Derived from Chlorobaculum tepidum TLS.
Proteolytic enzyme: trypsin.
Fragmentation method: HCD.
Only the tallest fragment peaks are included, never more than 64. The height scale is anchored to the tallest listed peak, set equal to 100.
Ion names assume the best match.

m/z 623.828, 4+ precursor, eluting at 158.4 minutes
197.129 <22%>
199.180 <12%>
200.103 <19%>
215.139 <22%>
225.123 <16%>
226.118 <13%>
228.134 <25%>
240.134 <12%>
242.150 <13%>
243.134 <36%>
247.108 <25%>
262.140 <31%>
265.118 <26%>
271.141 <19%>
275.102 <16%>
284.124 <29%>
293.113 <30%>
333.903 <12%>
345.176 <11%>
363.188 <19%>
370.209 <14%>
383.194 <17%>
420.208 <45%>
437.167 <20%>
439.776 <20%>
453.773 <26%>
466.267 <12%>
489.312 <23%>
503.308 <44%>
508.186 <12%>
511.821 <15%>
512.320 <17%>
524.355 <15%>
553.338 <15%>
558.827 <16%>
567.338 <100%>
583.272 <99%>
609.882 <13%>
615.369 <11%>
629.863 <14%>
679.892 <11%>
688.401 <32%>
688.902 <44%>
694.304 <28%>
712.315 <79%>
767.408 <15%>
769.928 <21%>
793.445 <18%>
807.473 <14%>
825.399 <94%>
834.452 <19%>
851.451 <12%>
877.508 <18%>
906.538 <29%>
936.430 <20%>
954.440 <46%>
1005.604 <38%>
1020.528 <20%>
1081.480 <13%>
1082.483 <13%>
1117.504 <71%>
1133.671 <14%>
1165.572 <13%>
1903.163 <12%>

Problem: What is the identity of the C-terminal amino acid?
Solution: Lysine (K).

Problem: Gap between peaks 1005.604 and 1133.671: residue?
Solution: gap=128.067; residue=glutamine (Q); residue mass=128.059

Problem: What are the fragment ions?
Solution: 215.139 = LE-CO internal | 225.123 = LE-H2O internal | 228.134 = VQ internal | 242.150 = QL internal | 243.134 = LE internal | 262.140 = y2 | 265.118 = EY-CO internal | 275.102 = EY-H2O internal | 284.124 = PAD internal | 293.113 = EY internal | 345.176 = y3-H2O | 363.188 = y3 | 383.194 = PADV internal | 420.208 = y4 | 437.167 = YGTD internal | 453.773 = b9++ | 503.308 = b10++ | 524.355 = b5 | 558.827 = b11-NH3++ | 567.338 = b11++ | 583.272 = y5 | 615.369 = b12-NH3++ | 679.892 = b13-NH3++ | 688.401 = b13++ | 688.902 = b13++ iso1 | 694.304 = y6-H2O | 712.315 = y6 | 769.928 = b14++ | 807.473 = b8 | 825.399 = y7 | 834.452 = b15++ | 906.538 = b9 | 936.430 = y8-H2O | 954.440 = y8 | 1005.604 = b10 | 1117.504 = y9 | 1133.671 = b11

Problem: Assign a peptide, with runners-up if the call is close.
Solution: KPGKLPADVVQLEYELEYGTDK, probability 99%

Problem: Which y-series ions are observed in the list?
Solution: y2, y3, y4, y5, y6, y7, y8 and y9.

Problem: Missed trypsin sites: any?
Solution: Cleavage was missed after K4, for a total of 1.